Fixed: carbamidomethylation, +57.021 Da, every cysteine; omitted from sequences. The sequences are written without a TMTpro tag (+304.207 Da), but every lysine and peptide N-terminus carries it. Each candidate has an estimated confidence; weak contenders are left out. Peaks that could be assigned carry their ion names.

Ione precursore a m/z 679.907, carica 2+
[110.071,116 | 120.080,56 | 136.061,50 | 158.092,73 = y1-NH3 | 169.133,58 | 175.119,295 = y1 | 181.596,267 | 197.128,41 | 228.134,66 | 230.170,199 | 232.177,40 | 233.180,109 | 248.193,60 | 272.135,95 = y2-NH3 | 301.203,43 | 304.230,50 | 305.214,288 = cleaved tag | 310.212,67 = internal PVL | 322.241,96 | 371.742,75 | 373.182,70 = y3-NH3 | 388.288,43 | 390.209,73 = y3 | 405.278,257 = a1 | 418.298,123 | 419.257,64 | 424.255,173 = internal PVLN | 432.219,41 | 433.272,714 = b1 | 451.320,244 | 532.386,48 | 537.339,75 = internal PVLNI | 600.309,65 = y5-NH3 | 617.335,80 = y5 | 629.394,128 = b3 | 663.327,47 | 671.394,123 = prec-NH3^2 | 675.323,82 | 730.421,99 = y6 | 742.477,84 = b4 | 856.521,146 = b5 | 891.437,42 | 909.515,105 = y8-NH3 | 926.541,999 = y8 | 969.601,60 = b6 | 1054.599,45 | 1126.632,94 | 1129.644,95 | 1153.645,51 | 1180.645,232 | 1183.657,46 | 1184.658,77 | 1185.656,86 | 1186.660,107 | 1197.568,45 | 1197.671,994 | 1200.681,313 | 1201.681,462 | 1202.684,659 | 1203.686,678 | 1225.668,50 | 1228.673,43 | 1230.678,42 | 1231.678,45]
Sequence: QPVLNITNR, 99%
Mods: only the fixed ones
Elemental formula: C53[13C]7H104N16[15N]2O17
Backbone bonds with an ion: 6 of 8
Protein: Carbamoyl-phosphate synthase [ammonia], mitochondrial (Cps1, Q8C196)
Residues: 320-328
Organism: Mus musculus
Specificity: one end was not made by the enzyme
Order not fixed by the main ion series: P2-V3, T7-N8

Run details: Organism(s): Mus musculus. Sample details: material: liver; mixed channels: liver from 8 mouse strains (129S1/SvImJ, A/J, C57BL/6J, CAST/EiJ, NOD/ShiLtJ, NZO/HlLtJ, PWK/PhJ, WSB/EiJ). Digestion: trypsin. These are HCD spectra acquired on Orbitrap Eclipse.